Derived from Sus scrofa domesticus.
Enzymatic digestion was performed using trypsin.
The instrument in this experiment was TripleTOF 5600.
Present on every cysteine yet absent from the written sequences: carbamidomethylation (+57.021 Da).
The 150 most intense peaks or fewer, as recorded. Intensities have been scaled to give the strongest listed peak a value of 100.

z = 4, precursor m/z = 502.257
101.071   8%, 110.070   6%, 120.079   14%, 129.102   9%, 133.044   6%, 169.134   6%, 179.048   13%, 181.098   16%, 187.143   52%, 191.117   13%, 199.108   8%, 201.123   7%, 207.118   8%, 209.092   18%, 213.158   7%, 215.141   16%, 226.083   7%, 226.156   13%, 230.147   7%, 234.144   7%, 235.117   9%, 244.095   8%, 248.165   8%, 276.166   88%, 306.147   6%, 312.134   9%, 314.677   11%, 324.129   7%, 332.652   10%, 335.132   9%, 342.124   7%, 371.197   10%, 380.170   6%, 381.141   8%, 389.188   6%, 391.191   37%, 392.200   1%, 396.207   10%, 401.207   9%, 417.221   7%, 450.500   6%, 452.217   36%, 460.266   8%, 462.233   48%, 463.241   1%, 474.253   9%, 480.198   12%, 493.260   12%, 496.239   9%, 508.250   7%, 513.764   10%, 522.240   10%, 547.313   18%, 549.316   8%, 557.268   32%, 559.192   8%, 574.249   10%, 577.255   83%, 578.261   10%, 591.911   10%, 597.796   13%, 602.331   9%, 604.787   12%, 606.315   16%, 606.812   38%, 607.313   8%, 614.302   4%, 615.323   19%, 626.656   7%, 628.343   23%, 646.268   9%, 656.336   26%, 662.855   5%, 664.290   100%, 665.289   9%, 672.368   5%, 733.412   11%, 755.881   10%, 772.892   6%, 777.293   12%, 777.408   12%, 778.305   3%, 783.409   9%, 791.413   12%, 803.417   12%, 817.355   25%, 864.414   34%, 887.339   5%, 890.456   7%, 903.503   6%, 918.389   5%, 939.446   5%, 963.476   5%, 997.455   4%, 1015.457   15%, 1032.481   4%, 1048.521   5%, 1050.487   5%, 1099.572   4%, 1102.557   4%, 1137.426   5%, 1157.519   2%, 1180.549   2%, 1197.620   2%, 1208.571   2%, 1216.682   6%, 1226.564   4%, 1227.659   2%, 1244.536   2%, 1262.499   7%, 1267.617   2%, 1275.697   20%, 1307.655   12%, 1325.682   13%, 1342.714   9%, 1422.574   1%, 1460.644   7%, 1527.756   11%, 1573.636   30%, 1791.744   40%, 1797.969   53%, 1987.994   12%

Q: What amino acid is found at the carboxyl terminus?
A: Arginine, i.e. R.

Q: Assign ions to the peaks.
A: 101.071 is a1, 110.070 is imm. H, 226.083 is b2-H2O, 244.095 is b2, 276.166 is y2, 324.129 is y6-NH3 2+, 332.652 is y6 2+, 381.141 is b4-NH3, 389.188 is y7 2+, 391.191 is y3, 460.266 is internal PKPH, 462.233 is y4, 508.250 is internal PHSVS, 513.764 is b10-NH3 2+, 577.255 is y5, 578.261 is y5 13C, 606.315 is b12-H2O 2+, 606.812 is b12-NH3 2+, 607.313 is b12-NH3 2+ 13C, 615.323 is b12 2+, 626.656 is y18 3+, 646.268 is y6-H2O, 662.855 is b13-H2O 2+, 664.290 is y6, 665.289 is y6 13C, 772.892 is b15 2+, 864.414 is y8, 963.476 is y9, 1032.481 is y10-H2O, 1050.487 is y10, 1267.617 is y12-NH3, 1325.682 is b13-NH3, 1342.714 is b13, 1527.756 is b15-NH3

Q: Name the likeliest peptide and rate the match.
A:
#1 QDGPVPKPHSVSLSDADTR	very likely, 90%

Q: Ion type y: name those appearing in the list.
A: y2, y3, y4, y5, y6, y7, y8, y9, y10 and y18.

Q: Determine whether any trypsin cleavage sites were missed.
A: No missed cleavages.

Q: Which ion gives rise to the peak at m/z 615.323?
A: The peak at m/z 615.323 belongs to b12 2+, i.e. the first 12 residues (QDGPVPKPHSVS), charge 2+.

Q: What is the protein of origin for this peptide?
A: Vesicle-associated membrane protein-associated protein A (VAPA, A0A5G2RB73), residues 200 to 218 (not unique: other genes encoding it, 4).